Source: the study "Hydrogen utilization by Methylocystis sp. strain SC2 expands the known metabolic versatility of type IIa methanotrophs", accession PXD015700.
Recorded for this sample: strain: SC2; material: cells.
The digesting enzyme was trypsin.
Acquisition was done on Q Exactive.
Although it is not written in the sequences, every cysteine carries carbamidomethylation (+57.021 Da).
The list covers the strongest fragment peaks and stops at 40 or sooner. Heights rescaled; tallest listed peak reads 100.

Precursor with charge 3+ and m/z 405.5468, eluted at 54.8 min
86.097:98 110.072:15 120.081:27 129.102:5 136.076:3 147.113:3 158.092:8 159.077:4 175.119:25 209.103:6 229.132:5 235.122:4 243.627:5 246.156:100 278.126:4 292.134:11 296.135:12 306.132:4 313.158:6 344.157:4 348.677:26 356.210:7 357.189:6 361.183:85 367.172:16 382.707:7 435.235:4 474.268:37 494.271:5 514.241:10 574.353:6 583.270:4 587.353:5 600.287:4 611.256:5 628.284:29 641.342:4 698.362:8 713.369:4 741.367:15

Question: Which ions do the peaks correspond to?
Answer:
86.097	L/I immonium
110.072	H immonium
120.081	F immonium
158.092	y1-NH3
159.077	b2
175.119	y1
209.103	int HA
229.132	y2-NH3
246.156	y2
278.126	b3-H2O
296.135	b3
306.132	b6-NH3++
344.157	y3-NH3
361.183	y3
367.172	b4
474.268	y4
514.241	b5
587.353	y5
600.287	a6
611.256	b6-NH3
628.284	b6
713.369	a7
741.367	b7

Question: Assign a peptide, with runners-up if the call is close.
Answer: ASHAFNLLDAR
ID confidence: secure

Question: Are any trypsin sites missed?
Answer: There are none.

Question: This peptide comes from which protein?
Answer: Glycine--tRNA ligase alpha subunit (glyQ, A0A9W6LTB3, Methylocystis echinoides), residues 264 to 274 (not unique: other genes encoding it, 1).

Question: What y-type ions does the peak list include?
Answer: y1, y2, y3, y4 and y5.

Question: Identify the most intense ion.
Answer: Assignment for m/z 246.156: y2, i.e. the last 2 residues (AR), charge 1+.